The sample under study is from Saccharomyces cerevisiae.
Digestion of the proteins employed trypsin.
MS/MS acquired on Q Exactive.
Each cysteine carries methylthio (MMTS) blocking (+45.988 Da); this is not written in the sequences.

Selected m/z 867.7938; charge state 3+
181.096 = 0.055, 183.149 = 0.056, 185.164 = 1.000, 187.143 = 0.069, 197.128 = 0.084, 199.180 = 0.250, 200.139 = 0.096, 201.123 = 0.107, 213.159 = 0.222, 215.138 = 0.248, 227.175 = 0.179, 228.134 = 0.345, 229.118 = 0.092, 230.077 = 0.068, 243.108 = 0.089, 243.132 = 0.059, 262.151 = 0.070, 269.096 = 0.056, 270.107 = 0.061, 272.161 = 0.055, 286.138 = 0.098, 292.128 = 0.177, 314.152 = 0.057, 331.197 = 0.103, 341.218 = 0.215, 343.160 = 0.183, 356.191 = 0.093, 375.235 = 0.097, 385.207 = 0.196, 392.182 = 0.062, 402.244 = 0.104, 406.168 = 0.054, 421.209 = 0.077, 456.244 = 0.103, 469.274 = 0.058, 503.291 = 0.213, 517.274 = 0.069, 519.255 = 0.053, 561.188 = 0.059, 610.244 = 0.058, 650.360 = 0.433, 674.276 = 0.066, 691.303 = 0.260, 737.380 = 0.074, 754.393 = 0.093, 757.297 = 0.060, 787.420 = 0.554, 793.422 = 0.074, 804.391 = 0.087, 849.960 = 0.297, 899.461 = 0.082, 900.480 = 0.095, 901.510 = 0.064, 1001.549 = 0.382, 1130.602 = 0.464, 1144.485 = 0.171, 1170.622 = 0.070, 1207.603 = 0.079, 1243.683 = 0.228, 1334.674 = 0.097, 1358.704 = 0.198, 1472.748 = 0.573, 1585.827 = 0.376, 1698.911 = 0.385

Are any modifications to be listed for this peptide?
The answer is no.

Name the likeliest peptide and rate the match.
VIGDYQNILINDIETLHFQLSR
Probability: 0.99

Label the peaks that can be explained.
262.15 = y2 | 375.24 = y3 | 503.29 = y4 | 650.36 = y5 | 787.42 = y6 | 1001.55 = y8 | 1130.60 = y9 | 1472.75 = y12 | 1585.83 = y13 | 793.42 = y13++ | 1698.91 = y14 | 849.96 = y14++ | 213.16 = b2 | 385.21 = b4 | 1243.68 = b11 | 1358.70 = b12 | 1170.62 = b20++ | 185.16 = a2 | 187.14 = int(TL-CO) | 197.13 = int(TL-H2O) | 199.18 = int(IL-CO) | 200.14 = int(NI-CO) | 201.12 = int(LS) | 215.14 = int(TL) | 227.18 = int(IL) | 228.13 = int(NI) | 229.12 = int(DI) | 230.08 = int(ND) | 243.11 = int(QN) | 243.13 = int(IE) | 286.14 = int(IGD) | 292.13 = int(YQ) | 341.22 = int(NIL) | 343.16 = int(IND) | 356.19 = int(QNI) | 406.17 = int(YQN) | 456.24 = int(LIND) | 469.27 = int(QNIL) | 519.26 = int(YQNI)

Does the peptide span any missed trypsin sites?
No.

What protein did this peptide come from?
Probable GTPase-activating protein GYL1 (GYL1, Q04322), residues 275 to 296.

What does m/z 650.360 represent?
Assignment for m/z 650.360: y5, i.e. the last 5 residues (FQLSR), charge 1+.

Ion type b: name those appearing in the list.
b2, b4, b11, b12 and b20.